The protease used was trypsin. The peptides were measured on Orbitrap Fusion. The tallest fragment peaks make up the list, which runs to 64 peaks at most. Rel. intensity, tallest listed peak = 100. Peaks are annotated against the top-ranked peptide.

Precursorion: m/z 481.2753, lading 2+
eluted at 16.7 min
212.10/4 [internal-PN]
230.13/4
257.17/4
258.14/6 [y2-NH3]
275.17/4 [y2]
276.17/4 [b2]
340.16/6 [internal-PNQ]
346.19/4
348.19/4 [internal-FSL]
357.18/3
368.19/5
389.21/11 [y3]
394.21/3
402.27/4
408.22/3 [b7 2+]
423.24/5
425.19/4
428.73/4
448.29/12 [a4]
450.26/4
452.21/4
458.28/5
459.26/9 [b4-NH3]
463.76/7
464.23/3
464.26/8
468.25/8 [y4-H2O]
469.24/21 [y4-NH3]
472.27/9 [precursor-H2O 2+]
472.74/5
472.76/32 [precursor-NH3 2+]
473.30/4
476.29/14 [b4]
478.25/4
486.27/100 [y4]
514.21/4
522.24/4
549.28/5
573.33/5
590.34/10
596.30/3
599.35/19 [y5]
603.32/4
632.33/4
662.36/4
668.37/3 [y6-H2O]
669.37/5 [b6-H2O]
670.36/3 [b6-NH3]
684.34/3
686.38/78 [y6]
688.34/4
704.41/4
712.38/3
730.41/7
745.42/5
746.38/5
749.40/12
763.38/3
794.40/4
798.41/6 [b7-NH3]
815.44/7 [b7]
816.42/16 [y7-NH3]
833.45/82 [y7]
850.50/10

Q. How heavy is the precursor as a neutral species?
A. M = (m/z − 1.00728) × 2 = 960.536 Da.

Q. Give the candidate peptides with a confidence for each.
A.
* KFSLPNQK - secure

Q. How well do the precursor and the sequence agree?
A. Calculated m/z 481.2769 implies an error of -3.3 ppm.

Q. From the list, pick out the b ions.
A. b2, b4 and b7.

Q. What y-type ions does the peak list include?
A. y2, y3, y4, y5, y6 and y7.